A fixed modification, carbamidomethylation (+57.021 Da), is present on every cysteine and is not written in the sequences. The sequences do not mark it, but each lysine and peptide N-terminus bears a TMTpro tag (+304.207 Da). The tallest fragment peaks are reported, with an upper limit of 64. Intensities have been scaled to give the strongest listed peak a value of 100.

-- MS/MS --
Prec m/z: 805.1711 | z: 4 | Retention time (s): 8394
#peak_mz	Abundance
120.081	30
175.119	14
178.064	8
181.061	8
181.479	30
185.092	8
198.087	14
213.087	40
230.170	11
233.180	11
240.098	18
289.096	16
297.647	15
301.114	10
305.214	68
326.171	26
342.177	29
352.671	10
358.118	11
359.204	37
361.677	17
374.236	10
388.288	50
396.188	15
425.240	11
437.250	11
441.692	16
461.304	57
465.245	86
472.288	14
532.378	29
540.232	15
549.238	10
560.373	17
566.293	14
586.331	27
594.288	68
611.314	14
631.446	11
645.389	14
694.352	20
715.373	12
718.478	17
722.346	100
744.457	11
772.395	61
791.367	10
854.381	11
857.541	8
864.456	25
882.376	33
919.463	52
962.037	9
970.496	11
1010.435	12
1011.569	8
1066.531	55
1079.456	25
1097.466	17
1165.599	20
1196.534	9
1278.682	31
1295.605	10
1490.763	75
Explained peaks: 175.119 y1 +R; 359.204 y3 +PS; 472.288 y4 +L; 586.331 y5 +N; 715.373 y6 +E; 772.395 y7 +G; 919.463 y8 +F; 1066.531 y9 +F; 1165.599 y10 +V; 1278.682 y11 +I; 1490.763 y13 +PD; 962.037 y14 2+ +K; 1011.569 y15 2+ +V; 465.245 b1 +C; 594.288 b2 +E; 722.346 b3 +Q; 882.376 b4 +C; 1010.435 b5 +Q; 1097.466 b6 +S; 1196.534 b7 +V; 1295.605 b8 +V; 864.456 b9 2+ +K; 970.496 b11 2+ +PD; 342.177 y3-NH3; 1079.456 b6-H2O; 437.250 a1; 566.293 a2; 694.352 a3; 854.381 a4; 185.092 PS internal; 213.087 PD internal; 289.096 QC internal; 301.114 GEN internal; 326.171 PDI internal; 425.240 PDIV internal; 532.378 VK internal; 631.446 VVK internal; 645.389 KPD internal; 718.478 SVVK internal; 744.457 VKPD internal; 120.081 immonium F; 305.214 whole tag
Candidate peptides:
- CEQCQSVVKPDIVFFGENLPSR | 99%
Modifications: only the fixed ones
Chemical formula: C129[13C]14H227N33[15N]4O42S2
Theoretical neutral mass: 3216.6557 Da
Error: -0.1 ppm
Matched intensity: 76%
Cleavages seen: 19 of 21
Protein: NAD-dependent protein deacetylase sirtuin-2 (Sirt2, Q8VDQ8)
Location: 221-242
Species: Mus musculus
Residues the ladder does not order: P10-D11, P20-S21

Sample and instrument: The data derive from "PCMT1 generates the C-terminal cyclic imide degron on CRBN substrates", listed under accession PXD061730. The study's record names Homo sapiens and Mus musculus. Conditions of this sample: run type: fraction series; material: hippocampus; tmt channels: wild type and Crbn knockout mice (4 each); fraction: 14. Digestion: trypsin. These are HCD spectra acquired on Orbitrap Eclipse.